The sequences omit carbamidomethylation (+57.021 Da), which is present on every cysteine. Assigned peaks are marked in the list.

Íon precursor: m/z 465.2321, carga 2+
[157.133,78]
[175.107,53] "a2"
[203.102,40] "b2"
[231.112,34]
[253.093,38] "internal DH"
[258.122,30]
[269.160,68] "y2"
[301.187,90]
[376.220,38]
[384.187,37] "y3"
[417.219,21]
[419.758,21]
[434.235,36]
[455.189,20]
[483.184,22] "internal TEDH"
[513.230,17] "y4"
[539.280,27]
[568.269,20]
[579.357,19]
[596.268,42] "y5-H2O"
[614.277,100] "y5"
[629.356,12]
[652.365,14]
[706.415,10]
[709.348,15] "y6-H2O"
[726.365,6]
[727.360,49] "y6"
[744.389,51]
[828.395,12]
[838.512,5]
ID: TTITEDHL (0.99)
PTMs: none | Elemental formula: C39H64N10O16 | Calculated monoisotopic mass: 928.4502 Da | Error: -0.6 ppm | Explained intensity: 47% | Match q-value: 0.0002 | Specificity: one end was not made by the enzyme

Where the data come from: The sample was sourced from Salmo salar. Atlantic salmon were fed a fishmeal control diet or diets with soybean meal and/or Candida utilis yeast to study distal intestine responses and plasma proteome changes. Plasma from four fish per diet (fishmeal, soybean meal, soybean meal plus 200 g/kg C. utilis, fishmeal plus 200 g/kg C. utilis) was sampled after 30 days of feeding and analysed by label-free proteomics. Plasma diluted to 40 µg protein, in-solution trypsin digestion, ZipTip C18 cleanup; nanoLC on 50 cm Acclaim PepMap C18 coupled to Q Exactive, DDA top-10 HCD, label-free MS1 quantification with MaxQuant. Sample conditions: material: blood plasma. The proteins were cleaved with trypsin. Instrument: Q Exactive.